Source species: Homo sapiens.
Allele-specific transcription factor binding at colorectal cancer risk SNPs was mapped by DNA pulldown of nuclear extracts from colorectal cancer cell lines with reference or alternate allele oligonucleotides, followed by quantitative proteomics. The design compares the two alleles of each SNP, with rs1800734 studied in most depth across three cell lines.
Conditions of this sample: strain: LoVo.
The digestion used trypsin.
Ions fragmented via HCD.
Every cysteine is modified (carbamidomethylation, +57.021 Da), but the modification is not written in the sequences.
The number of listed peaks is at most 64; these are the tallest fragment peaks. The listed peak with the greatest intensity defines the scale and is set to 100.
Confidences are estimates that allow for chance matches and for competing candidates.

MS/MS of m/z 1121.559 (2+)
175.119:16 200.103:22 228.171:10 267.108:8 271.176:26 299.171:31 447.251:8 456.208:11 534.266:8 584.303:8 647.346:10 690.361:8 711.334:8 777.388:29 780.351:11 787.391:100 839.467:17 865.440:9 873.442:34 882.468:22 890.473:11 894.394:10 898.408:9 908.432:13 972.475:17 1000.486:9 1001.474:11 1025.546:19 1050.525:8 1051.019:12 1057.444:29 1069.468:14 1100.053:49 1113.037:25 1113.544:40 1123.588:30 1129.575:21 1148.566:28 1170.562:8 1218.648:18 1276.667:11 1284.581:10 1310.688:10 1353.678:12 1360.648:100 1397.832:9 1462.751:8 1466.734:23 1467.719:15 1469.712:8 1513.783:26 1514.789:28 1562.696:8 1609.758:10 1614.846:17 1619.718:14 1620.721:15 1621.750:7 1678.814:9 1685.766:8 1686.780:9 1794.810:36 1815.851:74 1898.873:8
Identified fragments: 175.12 (y1+), 200.10 (b2+), 271.18 (a3+), 299.17 (b3+), 456.21 (int. PVGSD), 534.27 (y6+), 647.35 (y7+), 865.44 (b9-NH3+), 873.44 (y9+), 882.47 (b9+), 908.43 (y18++), 972.48 (y19++), 1050.53 (y21++), 1051.02 (y21++ iso1), 1113.04 (p-NH3++), 1113.54 (p-NH3++ iso1), 1148.57 (y11+), 1360.65 (y13+), 1466.73 (b14+), 1562.70 (y15+), 1619.72 (y16+), 1620.72 (y16+ iso1), 1815.85 (y18+)
Peptide matches:
  [+43.0058]-VGVKPVGSDPDFQPELSGAGSR, probability 99%
Mods: carbamylation on the N-terminus | Elemental formula: C96H152N28O34 | Calculated monoisotopic mass: 2241.1026 Da | Bond coverage: 13 of 21 | Taxon: Homo sapiens | Measured neutral mass: 2241.103 Da | Stretches of unproven order: P5-V6, S8-D9, P10-D11, F12-Q13, S17-S21